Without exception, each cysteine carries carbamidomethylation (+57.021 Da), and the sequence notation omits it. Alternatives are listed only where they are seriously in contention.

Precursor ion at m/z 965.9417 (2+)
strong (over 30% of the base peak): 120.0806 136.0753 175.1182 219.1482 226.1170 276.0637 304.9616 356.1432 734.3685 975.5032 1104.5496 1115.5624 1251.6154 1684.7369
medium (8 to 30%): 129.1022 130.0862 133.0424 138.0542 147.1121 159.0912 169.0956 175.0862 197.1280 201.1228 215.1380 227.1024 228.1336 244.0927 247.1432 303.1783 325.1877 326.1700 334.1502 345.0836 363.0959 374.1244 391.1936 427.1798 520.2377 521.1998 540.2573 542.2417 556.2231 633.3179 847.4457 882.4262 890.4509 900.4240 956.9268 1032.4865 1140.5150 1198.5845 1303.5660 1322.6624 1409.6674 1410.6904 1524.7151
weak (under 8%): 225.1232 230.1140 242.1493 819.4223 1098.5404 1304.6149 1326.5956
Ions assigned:
* 120.08 = immonium F
* 133.04 = immonium C(cam)
* 175.12 = y1
* 197.13 = int IT-H2O
* 215.14 = int IT
* 219.15 = a2
* 242.15 = int QI
* 247.14 = b2
* 276.06 = int CD
* 345.08 = int CDS-H2O
* 363.10 = int CDS
* 391.19 = y3
* 520.24 = y4
* 633.32 = y5
* 734.37 = y6
* 847.45 = y7
* 956.93 = prec-H2O(2+)
* 975.50 = y8
* 1104.55 = y9
* 1251.62 = y10
* 1322.66 = y11
* 1409.67 = y12
* 1524.72 = y13
* 1684.74 = y14
Peptide matches:
1) FVCDSAFEQITLESER (99%)
PTMs: only the fixed ones
Elemental formula: C83H127N21O30S
Share of listed intensity explained: 52%
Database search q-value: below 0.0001
Species: Mus musculus

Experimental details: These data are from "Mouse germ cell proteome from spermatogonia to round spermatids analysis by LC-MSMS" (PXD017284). Taxonomy: Mus musculus. Experimental condition: material: male germ cells; fraction: fraction 1. Peptides were generated by digestion with trypsin. Which instrument and fragmentation? Q Exactive HF and HCD.